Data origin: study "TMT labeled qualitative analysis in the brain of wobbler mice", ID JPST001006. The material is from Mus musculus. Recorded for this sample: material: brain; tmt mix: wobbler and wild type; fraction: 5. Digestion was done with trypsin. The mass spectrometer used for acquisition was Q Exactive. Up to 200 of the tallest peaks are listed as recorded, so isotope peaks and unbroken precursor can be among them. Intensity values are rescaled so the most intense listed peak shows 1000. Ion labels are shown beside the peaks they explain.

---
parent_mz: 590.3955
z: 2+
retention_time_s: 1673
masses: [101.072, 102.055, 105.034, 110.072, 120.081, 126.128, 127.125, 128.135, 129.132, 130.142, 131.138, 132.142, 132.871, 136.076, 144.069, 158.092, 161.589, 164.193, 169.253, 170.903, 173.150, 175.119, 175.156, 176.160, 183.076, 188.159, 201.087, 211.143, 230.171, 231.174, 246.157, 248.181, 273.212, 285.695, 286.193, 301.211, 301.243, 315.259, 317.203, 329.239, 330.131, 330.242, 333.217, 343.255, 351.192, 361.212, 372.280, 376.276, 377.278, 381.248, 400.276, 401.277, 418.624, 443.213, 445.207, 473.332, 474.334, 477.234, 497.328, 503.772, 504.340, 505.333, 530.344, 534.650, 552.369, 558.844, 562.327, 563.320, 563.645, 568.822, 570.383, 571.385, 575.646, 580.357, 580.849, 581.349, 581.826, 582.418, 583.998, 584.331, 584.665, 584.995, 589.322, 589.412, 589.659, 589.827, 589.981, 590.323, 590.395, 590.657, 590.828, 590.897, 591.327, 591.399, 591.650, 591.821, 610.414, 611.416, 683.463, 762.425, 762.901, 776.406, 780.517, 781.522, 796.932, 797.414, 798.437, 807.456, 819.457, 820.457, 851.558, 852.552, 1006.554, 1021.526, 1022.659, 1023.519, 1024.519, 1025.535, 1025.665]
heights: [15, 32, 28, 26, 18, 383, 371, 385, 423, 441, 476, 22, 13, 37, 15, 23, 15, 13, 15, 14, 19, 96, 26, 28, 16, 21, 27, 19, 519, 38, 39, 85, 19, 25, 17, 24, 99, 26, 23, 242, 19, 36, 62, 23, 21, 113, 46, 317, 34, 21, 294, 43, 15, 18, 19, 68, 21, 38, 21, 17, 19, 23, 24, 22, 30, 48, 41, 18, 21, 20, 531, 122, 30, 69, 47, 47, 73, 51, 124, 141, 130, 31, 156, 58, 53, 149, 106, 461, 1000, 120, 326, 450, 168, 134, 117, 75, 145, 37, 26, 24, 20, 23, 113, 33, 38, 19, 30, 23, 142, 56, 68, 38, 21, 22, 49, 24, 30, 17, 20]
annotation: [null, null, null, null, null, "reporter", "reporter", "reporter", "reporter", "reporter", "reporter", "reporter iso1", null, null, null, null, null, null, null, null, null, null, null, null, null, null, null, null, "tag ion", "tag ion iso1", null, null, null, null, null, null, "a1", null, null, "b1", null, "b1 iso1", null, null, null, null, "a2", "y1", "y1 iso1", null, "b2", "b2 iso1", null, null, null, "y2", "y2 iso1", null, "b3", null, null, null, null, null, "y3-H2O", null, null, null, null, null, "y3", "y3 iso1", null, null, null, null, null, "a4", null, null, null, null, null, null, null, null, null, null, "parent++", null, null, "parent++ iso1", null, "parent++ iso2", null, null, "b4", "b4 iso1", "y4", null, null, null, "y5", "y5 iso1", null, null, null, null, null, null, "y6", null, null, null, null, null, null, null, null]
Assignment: [+229.1629]-VAPIPPK[+229.1629]
Reliability: very likely, 90%
Alternative assignments: [+229.1629]-VAPLPPK[+229.1629], long shot, 5%
The I/L forms fit the peaks equally well.
PTMs: a TMT 6/10/11-plex tag on the N-terminus and a TMT 6/10/11-plex tag on K7
Monoisotopic mass: 1178.7793 Da
Precursor mass error: -2.4 ppm
Explained intensity: 61%